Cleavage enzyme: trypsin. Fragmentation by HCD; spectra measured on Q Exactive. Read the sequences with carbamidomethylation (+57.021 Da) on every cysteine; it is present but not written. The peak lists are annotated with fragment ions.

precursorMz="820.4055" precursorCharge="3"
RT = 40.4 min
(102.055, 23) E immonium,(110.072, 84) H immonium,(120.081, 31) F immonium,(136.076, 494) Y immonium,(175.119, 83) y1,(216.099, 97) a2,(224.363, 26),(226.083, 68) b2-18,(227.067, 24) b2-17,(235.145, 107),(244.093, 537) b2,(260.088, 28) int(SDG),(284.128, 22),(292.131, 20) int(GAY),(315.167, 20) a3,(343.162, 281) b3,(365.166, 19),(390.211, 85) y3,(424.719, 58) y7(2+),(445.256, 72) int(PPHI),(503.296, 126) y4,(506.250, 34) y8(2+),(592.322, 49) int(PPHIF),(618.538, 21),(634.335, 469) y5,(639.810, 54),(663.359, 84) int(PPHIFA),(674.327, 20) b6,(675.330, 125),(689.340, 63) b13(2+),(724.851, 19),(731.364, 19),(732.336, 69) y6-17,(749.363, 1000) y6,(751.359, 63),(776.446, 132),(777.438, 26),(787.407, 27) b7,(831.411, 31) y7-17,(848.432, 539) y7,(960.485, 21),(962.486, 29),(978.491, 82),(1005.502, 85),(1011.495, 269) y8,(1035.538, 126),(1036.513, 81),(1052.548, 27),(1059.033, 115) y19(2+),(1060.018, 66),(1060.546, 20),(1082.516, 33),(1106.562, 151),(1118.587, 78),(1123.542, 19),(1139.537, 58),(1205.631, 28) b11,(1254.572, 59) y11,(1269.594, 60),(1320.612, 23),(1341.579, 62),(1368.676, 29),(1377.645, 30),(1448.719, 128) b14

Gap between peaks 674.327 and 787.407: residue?
Between the peaks lies a gap of 113.080, matching leucine or isoleucine (L/I), for which the residue mass is 113.084.

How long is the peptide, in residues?
Length: 22 residues.

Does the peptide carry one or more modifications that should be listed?
Yes - deamidation on N17.

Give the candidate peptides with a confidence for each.
* NEVPPHIFAISDGAYVN[+0.9840]MLTNR (99%)

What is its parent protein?
Myosin heavy chain, muscle (ANN_16030, A0ABQ8SHU0), residues 198 to 219.

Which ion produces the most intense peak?
m/z 749.363 corresponds to y6, i.e. the last 6 residues (NMLTNR), charge 1+.

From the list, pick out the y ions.
y1, y3, y4, y5, y6, y7, y8, y11 and y19.